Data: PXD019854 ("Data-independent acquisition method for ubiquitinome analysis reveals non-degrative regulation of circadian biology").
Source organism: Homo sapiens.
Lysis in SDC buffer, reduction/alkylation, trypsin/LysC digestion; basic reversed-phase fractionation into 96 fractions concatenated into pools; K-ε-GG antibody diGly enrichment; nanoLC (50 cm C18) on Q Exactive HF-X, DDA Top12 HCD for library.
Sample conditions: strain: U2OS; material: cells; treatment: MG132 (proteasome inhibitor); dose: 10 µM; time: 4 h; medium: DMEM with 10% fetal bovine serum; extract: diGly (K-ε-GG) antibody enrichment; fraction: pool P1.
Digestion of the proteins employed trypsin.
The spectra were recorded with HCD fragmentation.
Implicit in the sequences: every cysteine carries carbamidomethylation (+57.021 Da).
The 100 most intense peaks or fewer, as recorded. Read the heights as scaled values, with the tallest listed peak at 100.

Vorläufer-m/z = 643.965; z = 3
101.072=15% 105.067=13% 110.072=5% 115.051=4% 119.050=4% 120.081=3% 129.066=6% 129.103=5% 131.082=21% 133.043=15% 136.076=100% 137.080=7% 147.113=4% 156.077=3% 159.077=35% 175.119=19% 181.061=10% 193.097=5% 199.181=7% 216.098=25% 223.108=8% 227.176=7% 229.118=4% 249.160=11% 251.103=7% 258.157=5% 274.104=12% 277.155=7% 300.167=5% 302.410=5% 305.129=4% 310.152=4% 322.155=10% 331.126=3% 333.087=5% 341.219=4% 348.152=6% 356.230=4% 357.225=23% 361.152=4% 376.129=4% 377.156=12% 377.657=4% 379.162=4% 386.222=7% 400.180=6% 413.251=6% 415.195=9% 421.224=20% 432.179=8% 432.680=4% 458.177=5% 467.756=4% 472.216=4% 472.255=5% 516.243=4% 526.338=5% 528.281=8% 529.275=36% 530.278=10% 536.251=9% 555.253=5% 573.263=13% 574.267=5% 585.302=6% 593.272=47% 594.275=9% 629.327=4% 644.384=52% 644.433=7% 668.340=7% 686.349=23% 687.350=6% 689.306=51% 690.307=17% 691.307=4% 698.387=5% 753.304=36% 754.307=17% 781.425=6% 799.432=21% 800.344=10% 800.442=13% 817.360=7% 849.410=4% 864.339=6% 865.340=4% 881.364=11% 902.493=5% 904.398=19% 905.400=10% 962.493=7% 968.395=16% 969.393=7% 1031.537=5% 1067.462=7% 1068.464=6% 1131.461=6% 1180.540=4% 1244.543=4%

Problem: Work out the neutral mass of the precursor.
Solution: 1928.873 Da = 3 × (m/z − 1.00728).

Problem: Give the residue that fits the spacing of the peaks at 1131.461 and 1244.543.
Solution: Subtraction gives 113.082, which matches the residue mass of leucine or isoleucine (L/I) (113.084).

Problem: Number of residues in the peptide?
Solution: Residue count: 16.

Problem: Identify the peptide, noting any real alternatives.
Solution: TGDGK(gg)ILYSQCGDVM(ox)R
Match probability: 0.99

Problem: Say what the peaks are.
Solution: 175.119 y1, 322.155 y2, 421.224 y3, 536.251 y4, 593.272 y5, 753.304 y6, 377.156 y6^2, 881.364 y7, 968.395 y8, 1131.461 y9, 1244.543 y10, 159.077 b2, 274.104 b3, 331.126 b4, 573.263 b5, 686.349 b6, 799.432 b7, 962.493 b8, 258.157 y2-64, 305.129 y2-17, 357.225 y3-64, 472.255 y4-64, 529.275 y5-64, 817.360 y7-64, 864.339 y7-17, 432.179 y7-18^2, 904.398 y8-64, 1067.462 y9-64, 1180.540 y10-64, 555.253 b5-18, 668.340 b6-18, 781.425 b7-18, 689.306 b12-17^2, 131.082 a2, 199.181 internal IL-28, 216.098 internal SQ, 223.108 internal YS-28, 227.176 internal IL, 249.160 internal LY-28, 251.103 internal YS, 277.155 internal LY, 300.167 internal GK(gg), 333.087 internal CGD, 356.230 internal K(gg)I, 361.152 internal YSQ-18, 376.129 internal SQC, 379.162 internal YSQ, 413.251 internal GK(gg)I, 415.195 internal DGK(gg), 472.216 internal GDGK(gg), 526.338 internal GK(gg)IL, 528.281 internal DGK(gg)I, 101.072 imm. Q, 133.043 imm. C(cam), 136.076 imm. Y, 137.080 imm. Y isotope, 377.657 y6^2 isotope, 432.680 y7-18^2 isotope, 530.278 y5-64 isotope, 574.267 b5 isotope, 594.275 y5 isotope, 687.350 b6 isotope, 754.307 y6 isotope, 800.442 b7 isotope, 865.340 y7-17 isotope, 905.400 y8-64 isotope, 969.393 y8 isotope, 1068.464 y9-64 isotope

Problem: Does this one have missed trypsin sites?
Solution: Missed cleavages: none.

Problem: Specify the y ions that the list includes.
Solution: y1, y2, y3, y4, y5, y6, y7, y8, y9 and y10.